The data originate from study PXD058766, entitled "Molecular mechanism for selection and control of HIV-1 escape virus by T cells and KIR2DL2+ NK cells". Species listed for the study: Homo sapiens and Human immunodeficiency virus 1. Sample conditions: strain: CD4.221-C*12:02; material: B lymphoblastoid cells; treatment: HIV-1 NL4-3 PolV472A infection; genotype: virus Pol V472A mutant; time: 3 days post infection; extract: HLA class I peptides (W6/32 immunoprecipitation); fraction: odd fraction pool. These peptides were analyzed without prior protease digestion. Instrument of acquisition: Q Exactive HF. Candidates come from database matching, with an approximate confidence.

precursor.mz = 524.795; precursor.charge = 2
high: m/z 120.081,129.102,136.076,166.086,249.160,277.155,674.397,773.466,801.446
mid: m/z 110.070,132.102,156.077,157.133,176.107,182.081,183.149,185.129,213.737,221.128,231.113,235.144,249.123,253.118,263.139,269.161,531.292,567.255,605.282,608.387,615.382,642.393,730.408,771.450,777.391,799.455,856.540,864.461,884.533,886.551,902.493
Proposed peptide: LAYGIYVIH (99%)
PTMs: none; Chemical formula: C52H77N11O12; Calculated monoisotopic mass: 1047.5753 Da; Share of listed intensity explained: 15%; Organism: Homo sapiens; Neutral mass: 1047.575 Da
Interpreted peaks:
  156.08 y1 +H
  269.16 y2 +I
  531.29 y4 +YV
  864.46 y7 +YGI
  185.13 b2 +LA
  157.13 a2
  110.07 H immonium
  136.08 Y immonium